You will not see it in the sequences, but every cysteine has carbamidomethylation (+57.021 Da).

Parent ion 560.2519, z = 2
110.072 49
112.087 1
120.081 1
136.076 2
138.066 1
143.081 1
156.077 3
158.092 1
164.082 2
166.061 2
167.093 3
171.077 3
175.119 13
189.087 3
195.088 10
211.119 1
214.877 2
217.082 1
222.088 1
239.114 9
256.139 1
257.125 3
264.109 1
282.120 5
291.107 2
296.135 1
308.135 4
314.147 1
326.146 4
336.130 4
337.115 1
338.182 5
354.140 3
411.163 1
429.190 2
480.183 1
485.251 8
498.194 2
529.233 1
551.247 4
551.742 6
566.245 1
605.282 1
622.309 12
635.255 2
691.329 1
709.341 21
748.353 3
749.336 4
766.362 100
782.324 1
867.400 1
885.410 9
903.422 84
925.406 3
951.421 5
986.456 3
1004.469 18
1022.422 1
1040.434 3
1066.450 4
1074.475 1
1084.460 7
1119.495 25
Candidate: N[Deamidated]THGSHFYR, 0.99
Modified residues: deamidation on N1
Molecular formula: C49H66N16O15
Precursor mass error: -0.1 ppm
Backbone bonds with an ion: 8 of 8
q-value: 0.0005
Organism: Xenopus laevis
Stretches of unproven order: none
Peak assignments:
- 175.119: y1
- 338.182: y2
- 485.251: y3
- 622.309: y4
- 709.341: y5
- 766.362: y6
- 903.422: y7
- 1004.469: y8
- 217.082: b2
- 354.140: b3
- 411.163: b4
- 498.194: b5
- 635.255: b6
- 782.324: b7
- 158.092: y1-17
- 605.282: y4-17
- 691.329: y5-18
- 748.353: y6-18
- 749.336: y6-17
- 885.410: y7-18
- 986.456: y8-18
- 336.130: b3-18
- 337.115: b3-17
- 480.183: b5-18
- 189.087: a2
- 326.146: a3
- 551.247: prec-18^2
- 551.742: prec-17^2
- 1119.495: prec
- 167.093: int HG-28
- 195.088: int HG
- 211.119: int TH-28
- 239.114: int TH
- 264.109: int HGS-18
- 282.120: int HGS
- 296.135: int THG
- 429.190: int GSHF
- 110.072: immonium H
- 112.087: immonium R-17
- 120.081: immonium F
- 136.076: immonium Y

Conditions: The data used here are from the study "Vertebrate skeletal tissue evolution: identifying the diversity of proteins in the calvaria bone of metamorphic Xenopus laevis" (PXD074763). The sample was prepared from Xenopus laevis. Sample conditions: material: calvaria bone (frontoparietal); time: stage NF60 (metamorphic tadpole). The peptides result from digestion with trypsin. Spectra from Q Exactive HF-X. Fragment peaks have been charge-reduced to 1+ wherever their charge could be determined.